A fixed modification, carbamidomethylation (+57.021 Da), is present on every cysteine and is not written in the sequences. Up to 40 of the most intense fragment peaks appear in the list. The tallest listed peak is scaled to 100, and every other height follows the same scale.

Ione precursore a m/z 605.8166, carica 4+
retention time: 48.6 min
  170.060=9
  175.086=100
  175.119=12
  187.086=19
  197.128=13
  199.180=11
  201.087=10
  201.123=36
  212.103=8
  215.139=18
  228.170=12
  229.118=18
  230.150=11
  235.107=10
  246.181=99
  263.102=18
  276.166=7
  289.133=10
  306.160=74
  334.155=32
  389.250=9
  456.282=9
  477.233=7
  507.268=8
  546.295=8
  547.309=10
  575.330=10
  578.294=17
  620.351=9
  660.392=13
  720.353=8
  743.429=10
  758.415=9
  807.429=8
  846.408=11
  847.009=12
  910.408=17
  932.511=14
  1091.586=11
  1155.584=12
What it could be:
#1 FWFDLTKDIVPNHM(+15.99)ISVDVK (confidence 90%)
Formula: C113H170N26O31S
Theoretical neutral mass: 2419.2246 Da
Error: +5.2 ppm
Matched intensity: 43%
Protein's organism: Roseburia intestinalis
Order taken from the database: F1-W2, F3-V10, P11-H13, S16-D18, V19-K20
Peak assignments:
228.17 y(2)-H2O
246.18 y(2)
306.16 a(2)
334.16 b(2)
456.28 int. KDIV
477.23 int. FDLT
546.30 y(10)-CH4SO^2
547.31 y(5)
578.29 y(10)^2
660.39 y(6)
743.43 y(7)-CH4SO
807.43 y(7)
1091.59 y(10)-CH4SO
1155.58 y(10)

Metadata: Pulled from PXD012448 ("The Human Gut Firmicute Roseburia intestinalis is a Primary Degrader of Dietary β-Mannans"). The biological material was derived from Roseburia intestinalis L1-82. Sample conditions: strain: L1-82; genome: PRJNA30005; medium: YCFA with 0.5% glucose; time: mid-exponential phase. The peptides result from digestion with trypsin. Spectra were acquired by HCD fragmentation; the instrument was Q Exactive.